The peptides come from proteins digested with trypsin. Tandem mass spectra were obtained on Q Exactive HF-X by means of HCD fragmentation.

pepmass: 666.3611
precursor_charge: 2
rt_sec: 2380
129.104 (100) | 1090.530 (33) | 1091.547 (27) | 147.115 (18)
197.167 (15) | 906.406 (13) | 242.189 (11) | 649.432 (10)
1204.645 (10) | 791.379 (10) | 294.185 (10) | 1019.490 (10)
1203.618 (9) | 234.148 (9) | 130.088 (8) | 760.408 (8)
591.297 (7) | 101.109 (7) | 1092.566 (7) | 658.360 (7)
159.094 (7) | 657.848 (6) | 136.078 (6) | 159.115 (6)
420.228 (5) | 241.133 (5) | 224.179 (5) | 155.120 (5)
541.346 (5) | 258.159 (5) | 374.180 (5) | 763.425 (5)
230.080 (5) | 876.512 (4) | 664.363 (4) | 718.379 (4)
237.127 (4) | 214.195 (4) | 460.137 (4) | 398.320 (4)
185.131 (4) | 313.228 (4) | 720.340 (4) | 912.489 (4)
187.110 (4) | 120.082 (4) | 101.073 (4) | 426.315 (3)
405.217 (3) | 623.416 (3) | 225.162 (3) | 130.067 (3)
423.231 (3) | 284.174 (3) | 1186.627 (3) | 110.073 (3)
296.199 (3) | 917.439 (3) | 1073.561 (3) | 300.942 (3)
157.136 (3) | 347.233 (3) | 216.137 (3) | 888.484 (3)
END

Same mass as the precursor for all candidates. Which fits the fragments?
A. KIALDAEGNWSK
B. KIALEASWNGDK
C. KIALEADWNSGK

The answer is A. Matches among the b and y ions: 14 for A, 8 for B and 10 for C.

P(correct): 99%
Fragment annotation: 147.115 is y1, 234.148 is y2, 420.228 is y3, 591.297 is y5, 720.340 is y6, 791.379 is y7, 906.406 is y8, 1019.490 is y9, 1090.530 is y10, 1203.618 is y11, 242.189 is b2, 313.228 is b3, 426.315 is b4, 541.346 is b5, 912.489 is b9, 129.104 is y1-H2O, 130.088 is y1-NH3, 216.137 is y2-H2O, 224.179 is b2-H2O, 225.162 is b2-NH3, 296.199 is b3-NH3, 101.109 is a1, 214.195 is a2, 398.320 is a4, 657.848 is precursor-NH3 2+, 159.094 is immonium W
Probably mixed in: KLSQLVTSESLK/2 at m/z 666.90, with 347.233 is y3, 664.363 is y6, 763.425 is y7, 876.512 is y8